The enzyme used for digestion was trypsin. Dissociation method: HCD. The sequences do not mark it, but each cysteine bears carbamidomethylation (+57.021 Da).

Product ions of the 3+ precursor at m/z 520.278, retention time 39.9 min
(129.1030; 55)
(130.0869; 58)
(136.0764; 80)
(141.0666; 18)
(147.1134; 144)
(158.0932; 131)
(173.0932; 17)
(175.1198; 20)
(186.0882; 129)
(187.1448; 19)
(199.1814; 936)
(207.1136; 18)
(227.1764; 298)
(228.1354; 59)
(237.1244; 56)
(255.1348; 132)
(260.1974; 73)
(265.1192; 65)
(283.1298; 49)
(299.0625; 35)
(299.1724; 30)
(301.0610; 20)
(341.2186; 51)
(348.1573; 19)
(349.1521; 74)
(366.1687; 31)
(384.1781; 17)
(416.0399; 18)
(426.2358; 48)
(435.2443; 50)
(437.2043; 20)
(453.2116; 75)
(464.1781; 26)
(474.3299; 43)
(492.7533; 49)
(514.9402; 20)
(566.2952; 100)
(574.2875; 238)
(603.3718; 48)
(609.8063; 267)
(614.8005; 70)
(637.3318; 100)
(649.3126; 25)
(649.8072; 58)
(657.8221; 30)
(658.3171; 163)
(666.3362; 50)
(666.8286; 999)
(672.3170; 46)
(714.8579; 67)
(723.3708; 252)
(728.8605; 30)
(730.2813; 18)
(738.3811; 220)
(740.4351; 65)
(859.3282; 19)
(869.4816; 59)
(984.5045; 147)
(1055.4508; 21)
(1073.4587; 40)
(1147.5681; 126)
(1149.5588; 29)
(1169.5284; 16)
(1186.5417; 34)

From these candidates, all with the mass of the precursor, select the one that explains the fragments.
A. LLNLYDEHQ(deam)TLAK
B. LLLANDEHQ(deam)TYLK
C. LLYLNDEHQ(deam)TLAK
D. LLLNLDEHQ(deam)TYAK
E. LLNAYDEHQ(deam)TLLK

LLNAYDEHQ(deam)TLLK, candidate E.

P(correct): 99%
Peak annotations:
147.1134 → y1
260.1974 → y2
187.1448 → y3²⁺
474.3299 → y4
603.3718 → y5
740.4351 → y6
869.4816 → y7
435.2443 → y7²⁺
984.5045 → y8
492.7533 → y8²⁺
1147.5681 → y9
574.2875 → y9²⁺
609.8063 → y10²⁺
666.8286 → y11²⁺
723.3708 → y12²⁺
227.1764 → b2
341.2186 → b3
1186.5417 → b10
129.1030 → y1-H2O
130.0869 → y1-NH3
426.2358 → y7-H2O²⁺
657.8221 → y11-H2O²⁺
658.3171 → y11-NH3²⁺
714.8579 → y12-NH3²⁺
199.1814 → a2
158.0932 → int NA-CO
186.0882 → int NA
228.1354 → int LN
299.1724 → int LNA
349.1521 → int NAY
464.1781 → int NAYD
136.0764 → imm Y